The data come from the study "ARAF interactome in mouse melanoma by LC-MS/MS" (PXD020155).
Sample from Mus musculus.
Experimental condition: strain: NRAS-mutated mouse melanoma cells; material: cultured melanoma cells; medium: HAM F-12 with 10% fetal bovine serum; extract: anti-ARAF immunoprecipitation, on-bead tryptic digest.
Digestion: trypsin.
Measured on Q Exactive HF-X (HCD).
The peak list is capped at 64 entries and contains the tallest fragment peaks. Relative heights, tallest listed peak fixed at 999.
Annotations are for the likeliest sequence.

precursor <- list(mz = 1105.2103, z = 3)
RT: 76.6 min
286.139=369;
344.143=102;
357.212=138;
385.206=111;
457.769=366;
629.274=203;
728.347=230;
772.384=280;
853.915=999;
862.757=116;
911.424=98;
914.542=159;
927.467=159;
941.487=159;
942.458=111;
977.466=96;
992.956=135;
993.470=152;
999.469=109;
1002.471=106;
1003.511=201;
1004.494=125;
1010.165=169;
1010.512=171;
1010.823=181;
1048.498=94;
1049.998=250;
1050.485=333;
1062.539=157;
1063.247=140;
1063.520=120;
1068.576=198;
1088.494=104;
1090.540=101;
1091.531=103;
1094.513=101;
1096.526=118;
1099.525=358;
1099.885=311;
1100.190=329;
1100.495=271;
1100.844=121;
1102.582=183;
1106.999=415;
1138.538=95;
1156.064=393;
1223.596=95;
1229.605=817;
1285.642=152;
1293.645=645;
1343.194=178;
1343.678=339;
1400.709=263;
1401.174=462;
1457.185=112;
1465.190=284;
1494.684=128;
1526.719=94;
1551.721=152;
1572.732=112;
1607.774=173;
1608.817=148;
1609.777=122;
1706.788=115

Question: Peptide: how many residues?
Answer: Its length is 28 residues.

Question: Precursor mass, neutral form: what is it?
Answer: 3312.609 Da = 3 × (m/z − 1.00728).

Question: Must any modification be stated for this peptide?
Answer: Negative.

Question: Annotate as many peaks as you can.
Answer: y7 at 914.542; y7^2+ at 457.769; y13^2+ at 772.384; y14^2+ +Y at 853.915; y15^2+ +D at 911.424; y16^2+ +Y at 992.956; y17^2+ +N at 1049.998; y19^2+ +VI at 1156.064; y20^2+ +F at 1229.605; y21^2+ +K at 1293.645; y22^2+ +V at 1343.194; y23^2+ +D at 1400.709; y24^2+ +E at 1465.190; y25^3+ +V at 1010.165; b3 +GLD at 286.139; b4 +V at 385.206; b6 +ED at 629.274; b7 +V at 728.347; b9 +KF at 1003.511; b10 +V at 1102.582; b14 at 1607.774; y13-NH3 at 1526.719; a4 at 357.212; precursor-NH3^3+ at 1099.525; internal-DVE at 344.143

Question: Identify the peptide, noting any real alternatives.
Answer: GLDVEDVKFVINYDYPNSSEDYIHRIGR
Posterior probability: 99%
Close rivals: none